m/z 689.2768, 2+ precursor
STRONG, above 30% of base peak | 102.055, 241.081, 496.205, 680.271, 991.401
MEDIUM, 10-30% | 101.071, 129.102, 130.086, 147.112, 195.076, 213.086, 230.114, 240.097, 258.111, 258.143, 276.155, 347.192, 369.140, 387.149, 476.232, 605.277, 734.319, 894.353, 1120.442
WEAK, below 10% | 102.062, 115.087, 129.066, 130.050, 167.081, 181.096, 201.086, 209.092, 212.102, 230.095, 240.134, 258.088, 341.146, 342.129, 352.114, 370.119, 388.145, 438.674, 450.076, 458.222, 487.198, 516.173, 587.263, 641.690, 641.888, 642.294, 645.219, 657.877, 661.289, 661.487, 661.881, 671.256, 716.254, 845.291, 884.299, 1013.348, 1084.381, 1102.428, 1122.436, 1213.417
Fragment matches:
* 101.071 = a_1
* 102.055 = Imm-E
* 129.102 = y_1-18
* 130.086 = y_1-17
* 147.112 = y_1
* 201.086 = int(EA)
* 230.095 = int(PC[Carbamidomethyl]-28)
* 230.114 = a_2
* 240.097 = b_2-18
* 241.081 = b_2-17
* 258.088 = int(PC[Carbamidomethyl])
* 258.111 = b_2
* 258.143 = y_2-18
* 276.155 = y_2
* 347.192 = y_3
* 369.140 = b_3-18
* 387.149 = b_3
* 438.674 = y_7-18(2+)
* 458.222 = y_4-18
* 476.232 = y_4
* 487.198 = y_8-18(2+)
* 496.205 = y_8(2+)
* 516.173 = int(EEPC[Carbamidomethyl])
* 587.263 = y_5-18
* 605.277 = y_5
* 645.219 = int(PC[Carbamidomethyl]EEE)
* 680.271 = precursor-18(2+)
* 716.254 = int(PC[Carbamidomethyl]EEEA)
* 734.319 = y_6
* 884.299 = b_7-18
* 894.353 = y_7
* 991.401 = y_8
* 1013.348 = b_8-18
* 1084.381 = b_9-18
* 1102.428 = y_9-18
* 1120.442 = y_9
Suggested sequence: QEEPC[Carbamidomethyl]EEEAEK
Confidence: 0.99
Other candidates: none close
Elemental formula: C54H84N14O26S
Calculated monoisotopic mass: 1376.5402 Da
Taxon: Homo sapiens

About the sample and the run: The sample was sourced from Homo sapiens. Fragmentation mode: HCD.